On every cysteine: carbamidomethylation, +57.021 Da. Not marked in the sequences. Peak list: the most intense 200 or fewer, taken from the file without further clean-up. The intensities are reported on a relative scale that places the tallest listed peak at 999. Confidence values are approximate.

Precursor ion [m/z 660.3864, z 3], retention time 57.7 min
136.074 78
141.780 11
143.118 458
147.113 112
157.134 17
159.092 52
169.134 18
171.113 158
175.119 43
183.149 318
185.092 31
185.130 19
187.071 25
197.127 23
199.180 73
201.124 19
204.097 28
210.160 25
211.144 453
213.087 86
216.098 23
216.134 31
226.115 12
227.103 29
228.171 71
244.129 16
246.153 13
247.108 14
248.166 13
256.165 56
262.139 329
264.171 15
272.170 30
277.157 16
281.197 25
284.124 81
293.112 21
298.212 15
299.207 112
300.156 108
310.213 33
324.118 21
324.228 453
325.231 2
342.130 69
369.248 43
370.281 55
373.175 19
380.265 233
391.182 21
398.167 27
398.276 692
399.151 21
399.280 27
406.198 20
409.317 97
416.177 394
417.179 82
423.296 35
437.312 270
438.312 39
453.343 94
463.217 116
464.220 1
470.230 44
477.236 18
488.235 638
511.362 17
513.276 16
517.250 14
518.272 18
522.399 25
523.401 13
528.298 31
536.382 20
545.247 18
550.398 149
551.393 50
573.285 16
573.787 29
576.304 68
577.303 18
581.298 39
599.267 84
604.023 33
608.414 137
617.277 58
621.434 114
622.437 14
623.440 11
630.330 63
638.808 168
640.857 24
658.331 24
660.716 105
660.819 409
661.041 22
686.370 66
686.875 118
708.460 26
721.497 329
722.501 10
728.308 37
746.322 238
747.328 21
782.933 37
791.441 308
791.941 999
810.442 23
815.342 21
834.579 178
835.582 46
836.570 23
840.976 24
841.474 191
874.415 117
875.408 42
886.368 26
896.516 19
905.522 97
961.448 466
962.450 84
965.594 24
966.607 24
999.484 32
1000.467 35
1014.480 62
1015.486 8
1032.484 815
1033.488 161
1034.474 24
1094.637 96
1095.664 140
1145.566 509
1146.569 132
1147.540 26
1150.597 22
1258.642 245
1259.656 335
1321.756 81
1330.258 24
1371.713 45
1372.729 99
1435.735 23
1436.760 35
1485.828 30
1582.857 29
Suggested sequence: GIKVPLILLASKEEPEDK (99%)
Modifications: none
Mass error: +1.2 ppm
Share of listed intensity explained: 65%
Bonds covered: 16 of 17
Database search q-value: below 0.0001
Protein's organism: Sordaria macrospora
Observed mass: 1978.137 Da
Order not fixed by the main ion series: G1-I2
Assigned peaks: 143.118 [a2] | 147.113 [y1] | 157.134 [int LA-CO] | 169.134 [int VP-CO] | 171.113 [b2] | 183.149 [int PL-CO] | 185.130 [int LA] | 197.127 [int VP] | 211.144 [int PL] | 216.134 [int SK] | 227.103 [int EP] | 228.171 [int KV] | 244.129 [y2-H2O] | 248.166 [b5++] | 262.139 [y2] | 281.197 [b3-H2O] | 298.212 [int LLA] | 299.207 [b3] | 310.213 [int VPL] | 324.118 [int PED-H2O] | 324.228 [int PLI] | 325.231 [int PLI isotope] | 342.130 [int PED] | 370.281 [a4] | 373.175 [y3-H2O] | 380.265 [b4-H2O] | 391.182 [y3] | 398.276 [b4] | 399.280 [b4 isotope] | 423.296 [int VPLI] | 437.312 [int PLIL] | 438.312 [int PLIL isotope] | 453.343 [int LILL] | 470.230 [y4-H2O] | 488.235 [y4] | 550.398 [int PLILL] | 573.285 [y10++] | 599.267 [y5-H2O] | 608.414 [b6] | 617.277 [y5] | 621.434 [int PLILLA] | 622.437 [int PLILLA isotope] | 623.440 [int PLILLA 2nd isotope] | 686.370 [y12++] | 721.497 [b7] | 722.501 [b7 isotope] | 728.308 [y6-H2O] | 746.322 [y6] | 747.328 [y6 isotope] | 782.933 [y14-NH3++] | 791.441 [y14++] | 834.579 [b8] | 835.582 [b8 isotope] | 840.976 [y15++] | 874.415 [y7] | 896.516 [y16-NH3++] | 961.448 [y8] | 962.450 [y8 isotope] | 1014.480 [y9-H2O] | 1015.486 [y9-H2O isotope] | 1032.484 [y9] | 1033.488 [y9 isotope] | 1145.566 [y10] | 1146.569 [y10 isotope] | 1258.642 [y11] | 1259.656 [y11 isotope]

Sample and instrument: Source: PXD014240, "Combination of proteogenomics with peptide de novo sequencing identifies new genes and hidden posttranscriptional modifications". Species: Sordaria macrospora. Sample details: strain: R19027 (wild type); genotype: wild type; genome: PRJNA391581; material: mycelium; time: 7 days; medium: BMM liquid medium; method: trypsin digestion, pH 8. Digestion protease: trypsin.